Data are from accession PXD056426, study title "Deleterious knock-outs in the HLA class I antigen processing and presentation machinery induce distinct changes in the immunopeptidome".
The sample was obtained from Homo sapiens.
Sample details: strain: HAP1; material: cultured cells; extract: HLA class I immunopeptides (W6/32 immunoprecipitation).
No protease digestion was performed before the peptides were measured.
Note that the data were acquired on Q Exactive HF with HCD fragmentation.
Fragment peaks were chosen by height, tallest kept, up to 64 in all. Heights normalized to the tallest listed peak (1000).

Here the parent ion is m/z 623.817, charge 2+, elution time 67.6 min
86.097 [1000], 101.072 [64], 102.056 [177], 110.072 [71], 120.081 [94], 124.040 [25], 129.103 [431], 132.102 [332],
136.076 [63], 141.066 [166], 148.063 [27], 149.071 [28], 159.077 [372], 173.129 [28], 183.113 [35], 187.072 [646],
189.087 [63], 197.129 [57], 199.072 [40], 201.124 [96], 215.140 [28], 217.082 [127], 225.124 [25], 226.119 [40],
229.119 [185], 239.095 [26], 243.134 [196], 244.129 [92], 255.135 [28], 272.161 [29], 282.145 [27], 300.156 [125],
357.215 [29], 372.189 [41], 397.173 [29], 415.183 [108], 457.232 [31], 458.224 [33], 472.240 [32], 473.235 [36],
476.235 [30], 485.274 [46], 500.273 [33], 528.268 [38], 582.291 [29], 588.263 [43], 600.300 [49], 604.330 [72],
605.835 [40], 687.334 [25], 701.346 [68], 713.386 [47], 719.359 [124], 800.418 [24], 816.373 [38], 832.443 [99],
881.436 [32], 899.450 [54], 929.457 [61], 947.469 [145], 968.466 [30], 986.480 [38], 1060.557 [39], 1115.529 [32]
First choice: GELDLDKQSEL
Probability: 0.99
Close rivals: nothing close
Modifications: none | Theoretical neutral mass: 1245.6089 Da | Explained intensity: 77% | Bonds covered: 9 of 10 | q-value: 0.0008 | Protein's organism: Homo sapiens
Fragment matches: 132.102 -> y1; 476.235 -> y4; 604.330 -> y5; 719.359 -> y6; 832.443 -> y7; 947.469 -> y8; 1060.557 -> y9; 187.072 -> b2; 300.156 -> b3; 415.183 -> b4; 528.268 -> b5; 899.450 -> b8; 986.480 -> b9; 1115.529 -> b10; 243.134 -> y2-H2O; 458.224 -> y4-H2O; 701.346 -> y6-H2O; 929.457 -> y8-H2O; 282.145 -> b3-H2O; 397.173 -> b4-H2O; 881.436 -> b8-H2O; 968.466 -> b9-H2O; 159.077 -> a2; 272.161 -> a3; 500.273 -> a5; 189.087 -> SE-CO internal; 199.072 -> SE-H2O internal; 201.124 -> LD-CO internal; 217.082 -> SE internal; 229.119 -> LD internal; 244.129 -> DK internal; 357.215 -> LDK internal; 372.189 -> DKQ internal; 457.232 -> LDLD internal; 472.240 -> DLDK internal; 473.235 -> KQSE internal; 485.274 -> LDKQ internal; 86.097 -> imm. L/I; 101.072 -> imm. Q; 102.056 -> imm. E